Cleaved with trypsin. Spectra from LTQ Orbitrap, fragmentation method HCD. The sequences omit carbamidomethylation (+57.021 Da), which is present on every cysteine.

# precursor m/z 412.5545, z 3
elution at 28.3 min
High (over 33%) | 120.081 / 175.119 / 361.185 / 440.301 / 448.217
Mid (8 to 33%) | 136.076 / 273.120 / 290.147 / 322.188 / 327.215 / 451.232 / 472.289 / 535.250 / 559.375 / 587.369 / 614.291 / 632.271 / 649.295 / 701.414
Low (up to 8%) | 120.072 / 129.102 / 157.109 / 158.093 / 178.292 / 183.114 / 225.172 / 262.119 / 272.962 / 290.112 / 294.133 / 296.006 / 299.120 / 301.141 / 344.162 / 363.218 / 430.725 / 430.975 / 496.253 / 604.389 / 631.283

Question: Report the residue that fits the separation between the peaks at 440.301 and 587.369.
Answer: A gap of 147.068 fits phenylalanine (F), residue mass 147.068.

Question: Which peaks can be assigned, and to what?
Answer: imm(F) = 120.081, b4 = 440.301, y1 = 175.119, y3 = 361.185, y4 = 448.217, b5 = 587.369, y5 = 535.250, a5 = 559.375, b3 = 327.215, y6-NH3 = 632.271, y6 = 649.295, b6 = 701.414, y2-NH3 = 273.120, y2 = 290.147, int. FN = 262.119, y1-NH3 = 158.093, y3-NH3 = 344.162, y6-H2O = 631.283, y1-H2O = 157.109

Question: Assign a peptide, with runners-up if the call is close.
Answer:
1) RIGLFNSSADR [0.99]

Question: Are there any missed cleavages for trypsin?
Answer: Yes, 1: after R1.

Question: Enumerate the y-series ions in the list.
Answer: y1, y2, y3, y4, y5 and y6.